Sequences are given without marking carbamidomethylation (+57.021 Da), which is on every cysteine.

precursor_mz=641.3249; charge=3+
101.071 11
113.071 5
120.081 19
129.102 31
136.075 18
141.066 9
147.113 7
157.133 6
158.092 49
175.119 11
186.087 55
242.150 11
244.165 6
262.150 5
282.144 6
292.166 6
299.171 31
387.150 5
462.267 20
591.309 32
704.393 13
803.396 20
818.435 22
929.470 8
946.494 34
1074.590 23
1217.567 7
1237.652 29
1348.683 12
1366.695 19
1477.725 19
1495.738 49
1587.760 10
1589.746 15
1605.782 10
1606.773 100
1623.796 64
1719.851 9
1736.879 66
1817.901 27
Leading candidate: NAIQEEYKQNLESLSR, probability 0.99
Chemical formula: C81H132N24O30; Mass error: -0.6 ppm; Explained intensity: 84%; Cleavages seen: 13 of 15; From protein: Protein CROWDED NUCLEI 4 (LOC107815585, A0A1S4C6D3); Precursor neutral mass: 1920.953 Da
Assignments:
immonium Q 101.071
immonium Y 136.075
a2 158.092
y1 175.119
b2 186.087
internal IQ 242.150
y2 262.150
b3-17 282.144
internal YK 292.166
b3 299.171
internal QEE 387.150
y4 462.267
y5 591.309
y6 704.393
y13-18^2 803.396
y7 818.435
y8-17 929.470
y8 946.494
y9 1074.590
y10 1237.652
y11-18 1348.683
y11 1366.695
y12-18 1477.725
y12 1495.738
y13-18 1605.782
y13-17 1606.773
y13 1623.796
y14-17 1719.851
y14 1736.879

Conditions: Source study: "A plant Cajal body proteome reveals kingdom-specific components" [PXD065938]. Sample organism: Nicotiana benthamiana. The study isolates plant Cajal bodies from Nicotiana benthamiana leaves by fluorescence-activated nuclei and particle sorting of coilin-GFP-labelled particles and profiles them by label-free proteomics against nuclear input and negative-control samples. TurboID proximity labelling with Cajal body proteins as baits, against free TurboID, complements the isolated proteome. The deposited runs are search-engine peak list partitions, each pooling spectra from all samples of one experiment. Conditions of this sample: material: leaf nuclear fractions and isolated Cajal bodies; extract: fluorescence-activated sorted nuclei and particles, crosslink reversed; method: label-free, Orbitrap Exploris 480, top20 HCD; pooled peak list. The protease used was trypsin. These are deconvoluted peaks, so an ion of higher charge, the precursor included, can appear at its 1+ m/z.